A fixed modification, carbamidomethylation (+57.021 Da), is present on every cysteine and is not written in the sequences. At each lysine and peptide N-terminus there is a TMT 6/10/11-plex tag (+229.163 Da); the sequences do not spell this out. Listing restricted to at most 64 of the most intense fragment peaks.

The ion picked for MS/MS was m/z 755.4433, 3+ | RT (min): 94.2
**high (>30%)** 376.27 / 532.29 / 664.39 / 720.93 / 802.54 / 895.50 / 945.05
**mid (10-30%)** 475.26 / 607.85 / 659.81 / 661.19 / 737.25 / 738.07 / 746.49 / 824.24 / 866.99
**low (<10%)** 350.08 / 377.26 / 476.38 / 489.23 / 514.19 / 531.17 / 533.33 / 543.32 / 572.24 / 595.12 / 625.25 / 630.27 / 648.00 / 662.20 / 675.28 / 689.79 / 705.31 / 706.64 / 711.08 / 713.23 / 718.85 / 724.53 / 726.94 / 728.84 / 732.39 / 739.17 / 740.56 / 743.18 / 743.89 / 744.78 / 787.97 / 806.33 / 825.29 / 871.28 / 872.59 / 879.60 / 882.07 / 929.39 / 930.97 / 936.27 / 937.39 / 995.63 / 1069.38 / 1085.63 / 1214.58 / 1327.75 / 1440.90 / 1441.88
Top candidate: TLLNTVDVELIYEGVK - 0.99
Precursor error: -0.0 ppm; Share of listed intensity explained: 74%; From protein: Acetyl-CoA carboxylase 1 (ACACA, Q13085); Protein's organism: Homo sapiens; Precursor neutral mass: 2263.308 Da; Peptide ends: one end was not made by the enzyme
Peak identities: {"376.27": "y1+", "475.26": "y2+", "532.29": "y3+", "661.19": "y4+", "824.24": "y5+", "1085.63": "b8+", "543.32": "b8++", "1214.58": "b9+", "607.85": "b9++", "1327.75": "b10+", "664.39": "b10++", "1440.90": "b11+", "720.93": "b11++", "802.54": "b12++", "866.99": "b13++", "895.50": "b14++", "945.05": "b15++", "806.33": "y5-H2O+", "377.26": "y1+ 13C", "476.38": "y2+ 13C", "533.33": "y3+ 13C", "662.20": "y4+ 13C", "825.29": "y5+ 13C", "1441.88": "b11+ 13C"}

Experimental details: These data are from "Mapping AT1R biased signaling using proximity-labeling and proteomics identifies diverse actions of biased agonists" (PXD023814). This sample is of Homo sapiens origin. Recorded for this sample: material: cells (streptavidin-enriched proximity-labeled proteins); genotype: doxycycline-inducible AT1R-APEX overexpression; extract: biotin-streptavidin enrichment; method: TMT multiplexed labeling, Orbitrap. Enzyme: trypsin. Fragmented by CID. Fragment masses are of low resolution, good to about 0.5 m/z.